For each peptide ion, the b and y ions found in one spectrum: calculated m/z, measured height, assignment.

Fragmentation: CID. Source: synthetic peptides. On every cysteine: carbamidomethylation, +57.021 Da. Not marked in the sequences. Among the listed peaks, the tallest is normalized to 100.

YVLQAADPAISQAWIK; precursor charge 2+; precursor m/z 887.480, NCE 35
-----
[263.1390]=2 "b2"
[376.2231]=3 "b3"
[446.2762]=7 "y3"
[504.2816]=8 "b4"
[517.3133]=8 "y4"
[575.3188]=16 "b5"
[645.3719]=7 "y5"
[646.3559]=19 "b6"
[699.8724]=9 "y13(2+)"
[732.4039]=46 "y6"
[756.4145]=41 "y14(2+)"
[761.3828]=49 "b7"
[805.9487]=2 "y15(2+)"
[845.4880]=11 "y7"
[858.4356]=2 "b8"
[916.5251]=3 "y8"
[929.4727]=4 "b9"
[1013.5778]=100 "y9"
[1042.5568]=24 "b10"
[1128.6047]=52 "y10"
[1129.5887]=39 "b11"
[1199.6418]=47 "y11"
[1257.6473]=4 "b12"
[1270.6790]=33 "y12"
[1328.6844]=8 "b13"
[1398.7375]=8 "y13"
[1511.8217]=2 "y14"
[1514.7638]=7 "b14"
[1627.8479]=5 "b15"
-----

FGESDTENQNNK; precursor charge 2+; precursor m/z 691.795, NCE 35
-----
[205.0972]=9 "b2"
[261.1557]=9 "y2"
[334.1397]=26 "b3"
[375.1987]=28 "y3"
[421.1718]=21 "b4"
[481.7123]=3 "y8(2+)"
[503.2572]=22 "y4"
[525.2283]=3 "y9(2+)"
[536.1987]=41 "b5"
[589.7496]=19 "y10(2+)"
[617.3002]=90 "y5"
[618.2604]=43 "y11(2+)"
[637.2464]=21 "b6"
[746.3428]=51 "y6"
[766.2890]=34 "b7"
[847.3904]=100 "y7"
[880.3319]=13 "b8"
[962.4174]=56 "y8"
[1008.3905]=18 "b9"
[1049.4495]=84 "y9"
[1122.4335]=13 "b10"
[1178.4919]=4 "y10"
[1235.5134]=7 "y11"
[1236.4763]=13 "b11"
-----

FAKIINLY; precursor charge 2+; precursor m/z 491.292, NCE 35
-----
[182.0812]=38 "y1"
[219.1128]=10 "b2"
[295.1652]=18 "y2"
[344.2130]=4 "b6(2+)"
[347.2078]=5 "b3"
[400.7551]=40 "b7(2+)"
[409.2082]=23 "y3"
[460.2918]=14 "b4"
[522.2922]=4 "y4"
[573.3759]=45 "b5"
[635.3763]=5 "y5"
[687.4188]=37 "b6"
[763.4713]=23 "y6"
[800.5029]=100 "b7"
[834.5084]=3 "y7"
-----